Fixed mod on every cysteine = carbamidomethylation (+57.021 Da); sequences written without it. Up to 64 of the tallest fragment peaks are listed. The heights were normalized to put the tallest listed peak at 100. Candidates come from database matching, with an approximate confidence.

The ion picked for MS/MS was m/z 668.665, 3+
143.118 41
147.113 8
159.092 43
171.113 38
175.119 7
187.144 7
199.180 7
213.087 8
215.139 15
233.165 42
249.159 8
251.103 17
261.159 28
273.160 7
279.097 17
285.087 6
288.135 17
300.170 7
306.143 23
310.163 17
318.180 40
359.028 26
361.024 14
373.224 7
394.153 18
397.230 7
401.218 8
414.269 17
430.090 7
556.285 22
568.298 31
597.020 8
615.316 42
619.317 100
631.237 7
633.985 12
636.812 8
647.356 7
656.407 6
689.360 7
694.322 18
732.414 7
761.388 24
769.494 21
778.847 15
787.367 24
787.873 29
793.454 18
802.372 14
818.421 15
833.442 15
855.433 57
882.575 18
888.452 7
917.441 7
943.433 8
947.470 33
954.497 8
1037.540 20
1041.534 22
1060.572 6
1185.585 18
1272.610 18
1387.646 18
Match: AVFLWDSGSSVGEITGHNK, probability 0.99
Modifications: none
Molecular formula: C89H134N24O29
Annotated peaks:
* 143.12 = a2
* 147.11 = y1
* 159.09 = Imm-W
* 171.11 = b2
* 261.16 = y2
* 300.17 = b3-H2O
* 318.18 = b3
* 556.29 = y5
* 636.81 = y13 2+
* 694.32 = y14 2+
* 778.85 = y15-NH3 2+
* 787.37 = y15 2+
* 787.87 = y15 2+ iso1
* 855.43 = y8
* 917.44 = y17 2+
* 954.50 = y9
* 1041.53 = y10
* 1185.59 = y12
* 1272.61 = y13
* 1387.65 = y14

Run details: Sample source (organism): Homo sapiens. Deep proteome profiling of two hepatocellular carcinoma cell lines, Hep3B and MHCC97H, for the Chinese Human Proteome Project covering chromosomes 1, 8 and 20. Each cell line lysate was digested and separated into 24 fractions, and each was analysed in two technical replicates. Sample conditions: run type: fraction series; strain: MHCC97H; material: cells; health: hepatocellular carcinoma; method: Q Exactive, data-dependent LC-MS/MS; fraction: fraction 12. Fragmentation used: HCD.